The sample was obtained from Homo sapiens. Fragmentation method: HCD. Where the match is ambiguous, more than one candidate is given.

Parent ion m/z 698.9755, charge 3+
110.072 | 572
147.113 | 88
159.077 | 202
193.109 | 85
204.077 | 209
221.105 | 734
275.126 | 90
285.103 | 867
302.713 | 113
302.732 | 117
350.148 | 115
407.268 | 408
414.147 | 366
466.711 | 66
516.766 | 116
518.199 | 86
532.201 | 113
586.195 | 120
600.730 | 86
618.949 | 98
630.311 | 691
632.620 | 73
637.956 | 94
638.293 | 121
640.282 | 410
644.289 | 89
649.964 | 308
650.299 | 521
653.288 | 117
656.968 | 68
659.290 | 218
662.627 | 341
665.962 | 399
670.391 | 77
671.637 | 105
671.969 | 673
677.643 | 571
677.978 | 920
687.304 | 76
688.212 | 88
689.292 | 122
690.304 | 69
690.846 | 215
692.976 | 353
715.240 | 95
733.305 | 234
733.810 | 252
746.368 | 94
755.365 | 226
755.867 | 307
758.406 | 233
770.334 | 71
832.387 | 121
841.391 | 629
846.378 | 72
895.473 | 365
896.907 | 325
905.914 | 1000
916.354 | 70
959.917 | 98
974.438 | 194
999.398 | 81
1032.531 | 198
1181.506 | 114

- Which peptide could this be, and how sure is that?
  M(+15.99)HEGDEGPGHHHKPGLGEGT
Reliability: 99%

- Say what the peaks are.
  H immonium at 110.072 | y2-H2O+ at 159.077 | b2-CH4SO+ at 221.105 | HH internal at 275.126 | b2+ at 285.103 | b3-CH4SO+ at 350.148 | b3+ at 414.147 | y10++ at 516.766 | b10++ at 532.201 | b5+ at 586.195 | b11++ at 600.730 | y7+ at 630.311 | y19+++ at 649.964 | y19+++ M+1 at 650.299 | precursor-CH4SO+++ at 677.643 | precursor-CH4SO+++ M+1 at 677.978 | y14++ at 690.846 | precursor-H2O+++ at 692.976 | b6+ at 715.240 | b13++ at 733.305 | b13++ M+1 at 733.810 | y15-H2O++ at 746.368 | y15++ at 755.365 | y15++ M+1 at 755.867 | y8+ at 758.406 | y17-H2O++ at 832.387 | y17++ at 841.391 | y9+ at 895.473 | y18-H2O++ at 896.907 | y18++ at 905.914 | b18++ at 959.917 | y19++ at 974.438 | b10-CH4SO+ at 999.398 | y10+ at 1032.531